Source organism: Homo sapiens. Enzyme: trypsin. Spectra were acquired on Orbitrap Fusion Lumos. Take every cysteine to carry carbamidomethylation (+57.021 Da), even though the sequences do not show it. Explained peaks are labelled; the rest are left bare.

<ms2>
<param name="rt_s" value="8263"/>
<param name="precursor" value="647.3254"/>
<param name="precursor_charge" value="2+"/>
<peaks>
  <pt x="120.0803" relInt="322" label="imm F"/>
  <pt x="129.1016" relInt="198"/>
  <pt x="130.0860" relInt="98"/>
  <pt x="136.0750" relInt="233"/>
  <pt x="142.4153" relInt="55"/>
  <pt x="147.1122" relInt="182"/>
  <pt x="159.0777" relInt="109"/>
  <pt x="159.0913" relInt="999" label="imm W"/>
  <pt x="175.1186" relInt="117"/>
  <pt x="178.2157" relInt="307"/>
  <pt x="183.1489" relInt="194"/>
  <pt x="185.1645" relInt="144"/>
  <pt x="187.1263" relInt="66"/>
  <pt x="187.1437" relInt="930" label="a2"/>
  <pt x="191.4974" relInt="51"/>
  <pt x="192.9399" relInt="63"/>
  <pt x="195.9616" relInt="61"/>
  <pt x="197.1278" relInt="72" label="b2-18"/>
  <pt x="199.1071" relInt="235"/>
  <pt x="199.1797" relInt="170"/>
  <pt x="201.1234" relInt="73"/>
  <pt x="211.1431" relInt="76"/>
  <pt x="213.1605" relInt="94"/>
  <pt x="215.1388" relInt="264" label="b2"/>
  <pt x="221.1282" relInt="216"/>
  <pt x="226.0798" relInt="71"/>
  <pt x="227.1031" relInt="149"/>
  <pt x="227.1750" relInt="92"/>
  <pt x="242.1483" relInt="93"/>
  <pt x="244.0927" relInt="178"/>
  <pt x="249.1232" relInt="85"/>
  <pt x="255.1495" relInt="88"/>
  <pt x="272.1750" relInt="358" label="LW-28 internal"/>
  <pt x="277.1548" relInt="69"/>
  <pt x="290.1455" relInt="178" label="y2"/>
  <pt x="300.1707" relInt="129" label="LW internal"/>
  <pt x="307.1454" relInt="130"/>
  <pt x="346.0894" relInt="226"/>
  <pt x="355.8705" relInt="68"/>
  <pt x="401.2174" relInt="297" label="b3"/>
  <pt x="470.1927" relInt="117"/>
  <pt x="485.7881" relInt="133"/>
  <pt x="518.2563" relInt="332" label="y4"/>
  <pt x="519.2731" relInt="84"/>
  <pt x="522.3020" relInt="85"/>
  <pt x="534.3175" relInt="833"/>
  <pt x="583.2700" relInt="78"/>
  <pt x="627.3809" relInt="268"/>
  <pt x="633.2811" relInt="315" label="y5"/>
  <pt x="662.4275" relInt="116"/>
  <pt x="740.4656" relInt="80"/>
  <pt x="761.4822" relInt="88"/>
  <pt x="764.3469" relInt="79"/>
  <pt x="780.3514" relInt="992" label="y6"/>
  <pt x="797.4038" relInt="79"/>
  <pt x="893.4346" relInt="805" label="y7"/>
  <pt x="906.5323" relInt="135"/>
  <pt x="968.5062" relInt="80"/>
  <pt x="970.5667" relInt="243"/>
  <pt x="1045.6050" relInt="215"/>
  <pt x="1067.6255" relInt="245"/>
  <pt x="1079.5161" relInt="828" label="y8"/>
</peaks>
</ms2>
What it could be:
1. TLWLFDIDRD (0.99)
Theoretical neutral mass: 1292.6401 Da; Share of listed intensity explained: 50%; Protein match: Arylsulfatase B (ARSB, P15848); Position in protein: 471-480; Species: Homo sapiens; Order not fixed by the main ion series: T1-L2, I7-D8, R9-D10